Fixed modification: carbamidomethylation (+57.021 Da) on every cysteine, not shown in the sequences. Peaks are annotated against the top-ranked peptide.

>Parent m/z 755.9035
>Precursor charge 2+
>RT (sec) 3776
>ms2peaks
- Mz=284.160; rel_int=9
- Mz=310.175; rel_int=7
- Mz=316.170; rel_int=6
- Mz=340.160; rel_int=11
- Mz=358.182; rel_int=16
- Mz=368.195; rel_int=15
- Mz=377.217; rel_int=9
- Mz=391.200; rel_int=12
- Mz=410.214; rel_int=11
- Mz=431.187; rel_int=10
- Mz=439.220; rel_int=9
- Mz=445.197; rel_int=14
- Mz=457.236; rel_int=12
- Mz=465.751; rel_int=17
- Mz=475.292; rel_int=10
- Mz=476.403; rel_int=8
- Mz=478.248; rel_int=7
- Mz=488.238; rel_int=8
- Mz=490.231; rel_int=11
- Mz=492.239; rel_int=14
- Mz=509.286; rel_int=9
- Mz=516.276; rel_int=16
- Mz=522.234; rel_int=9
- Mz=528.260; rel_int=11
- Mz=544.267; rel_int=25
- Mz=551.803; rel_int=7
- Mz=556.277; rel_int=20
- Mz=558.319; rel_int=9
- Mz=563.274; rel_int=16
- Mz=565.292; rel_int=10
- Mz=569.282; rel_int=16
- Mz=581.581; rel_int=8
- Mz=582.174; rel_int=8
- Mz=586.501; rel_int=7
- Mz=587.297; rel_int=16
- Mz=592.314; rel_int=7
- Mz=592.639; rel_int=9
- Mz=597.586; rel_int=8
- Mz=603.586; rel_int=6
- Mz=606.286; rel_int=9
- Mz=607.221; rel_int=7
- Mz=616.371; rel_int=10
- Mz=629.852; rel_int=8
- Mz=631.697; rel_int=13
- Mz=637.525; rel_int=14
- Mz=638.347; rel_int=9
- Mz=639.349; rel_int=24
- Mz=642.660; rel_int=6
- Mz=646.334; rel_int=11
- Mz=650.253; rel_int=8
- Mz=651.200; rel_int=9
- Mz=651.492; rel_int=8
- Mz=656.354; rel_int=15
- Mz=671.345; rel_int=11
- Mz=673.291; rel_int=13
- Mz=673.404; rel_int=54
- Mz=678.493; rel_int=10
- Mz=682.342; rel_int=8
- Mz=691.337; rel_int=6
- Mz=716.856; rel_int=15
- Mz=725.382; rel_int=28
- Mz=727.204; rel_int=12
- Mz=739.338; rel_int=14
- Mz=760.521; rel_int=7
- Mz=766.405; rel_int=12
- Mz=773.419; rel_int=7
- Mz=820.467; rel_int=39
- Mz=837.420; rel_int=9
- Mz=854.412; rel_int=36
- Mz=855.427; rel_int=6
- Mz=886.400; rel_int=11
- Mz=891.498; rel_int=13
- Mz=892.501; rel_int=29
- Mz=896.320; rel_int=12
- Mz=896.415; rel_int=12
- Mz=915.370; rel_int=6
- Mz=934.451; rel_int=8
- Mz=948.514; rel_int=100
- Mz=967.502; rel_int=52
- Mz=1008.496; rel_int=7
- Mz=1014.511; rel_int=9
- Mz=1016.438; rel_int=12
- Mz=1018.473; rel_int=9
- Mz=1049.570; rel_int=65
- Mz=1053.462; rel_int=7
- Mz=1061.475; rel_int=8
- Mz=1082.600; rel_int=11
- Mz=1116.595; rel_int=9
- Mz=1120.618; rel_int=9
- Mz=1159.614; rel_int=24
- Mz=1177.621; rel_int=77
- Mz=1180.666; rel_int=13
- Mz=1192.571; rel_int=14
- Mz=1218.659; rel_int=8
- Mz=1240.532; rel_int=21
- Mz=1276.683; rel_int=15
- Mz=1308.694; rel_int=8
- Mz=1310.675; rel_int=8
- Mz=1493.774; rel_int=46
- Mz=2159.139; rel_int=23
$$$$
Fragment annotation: y6 (616.371), y7 (673.404), y8 (820.467), y9 (891.498), y10 (948.514), y11 (1049.570), y12 (1120.618), y13 (1177.621), y14 (1276.683), b4 (391.200), b6 (563.274), b8 (691.337), y10-H2O(2+) (465.751), y11-H2O(2+) (516.276), y12-H2O(2+) (551.803), y13-H2O (1159.614), y14-H2O(2+) (629.852), b3-H2O (316.170)
First choice: AYVGATGAFGTVLAGR
Probability correct: 99%
PTMs: none; Chemical formula: C68H107N19O20; Calculated monoisotopic mass: 1509.7940 Da; Precursor mass error: -1.0 ppm; Explained intensity: 33%; Measured neutral mass: 1509.792 Da; Specificity: one end was not made by the enzyme; Order taken from the database: A1-Y2, T11-R16

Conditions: The peptides come from proteins digested with trypsin. MS used: timsTOF Pro.